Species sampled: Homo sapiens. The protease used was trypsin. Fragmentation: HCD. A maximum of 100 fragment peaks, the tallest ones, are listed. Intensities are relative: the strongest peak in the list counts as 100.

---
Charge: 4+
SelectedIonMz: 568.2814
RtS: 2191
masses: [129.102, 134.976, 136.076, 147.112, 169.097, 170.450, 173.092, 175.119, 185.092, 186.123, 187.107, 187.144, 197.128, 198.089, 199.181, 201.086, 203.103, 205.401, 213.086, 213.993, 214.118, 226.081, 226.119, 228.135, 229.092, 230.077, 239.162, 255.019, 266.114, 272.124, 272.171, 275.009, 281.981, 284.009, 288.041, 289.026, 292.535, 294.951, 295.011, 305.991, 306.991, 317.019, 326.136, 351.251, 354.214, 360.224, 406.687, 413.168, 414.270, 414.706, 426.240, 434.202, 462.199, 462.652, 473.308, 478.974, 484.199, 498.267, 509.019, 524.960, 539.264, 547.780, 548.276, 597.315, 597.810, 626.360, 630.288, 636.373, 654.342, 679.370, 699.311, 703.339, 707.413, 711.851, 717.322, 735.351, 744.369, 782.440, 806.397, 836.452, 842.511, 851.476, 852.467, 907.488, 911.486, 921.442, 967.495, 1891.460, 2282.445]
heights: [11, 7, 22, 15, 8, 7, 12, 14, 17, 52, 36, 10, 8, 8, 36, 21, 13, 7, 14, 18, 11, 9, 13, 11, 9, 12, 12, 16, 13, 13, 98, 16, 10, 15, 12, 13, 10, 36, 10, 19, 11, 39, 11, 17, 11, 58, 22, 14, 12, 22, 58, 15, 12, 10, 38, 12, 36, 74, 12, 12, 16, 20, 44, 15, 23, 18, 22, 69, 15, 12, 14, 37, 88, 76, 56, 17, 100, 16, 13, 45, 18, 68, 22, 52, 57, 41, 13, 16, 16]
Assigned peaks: 136.076 -> imm Y, 175.119 -> y1, 197.128 -> b2, 272.171 -> y2, 354.214 -> int(PQK), 426.240 -> y7++, 462.199 -> int(PSGGY), 498.267 -> y4, 539.264 -> y9-NH3++, 547.780 -> y9++, 597.315 -> y10++, 626.360 -> y5, 630.288 -> b7-H2O, 654.342 -> y11++, 703.339 -> y12-NH3++, 711.851 -> y12++, 717.322 -> b8-H2O, 851.476 -> y7
Putative peptide: VPSGGYSSIN[Deamidated]NVQDPQKPEPR, probability 80%; or VPSGGYSSINN[Deamidated]VQDPQKPEPR, probability 10%; or VPSGGYSSINNVQ[Deamidated]DPQKPEPR, probability 10%
Localization is not certain.
From protein: Endoplasmic reticulum mannosyl-oligosaccharide 1,2-alpha-mannosidase (MAN1B1, Q9UKM7); Position in protein: 633-653; Precursor neutral mass: 2269.096 Da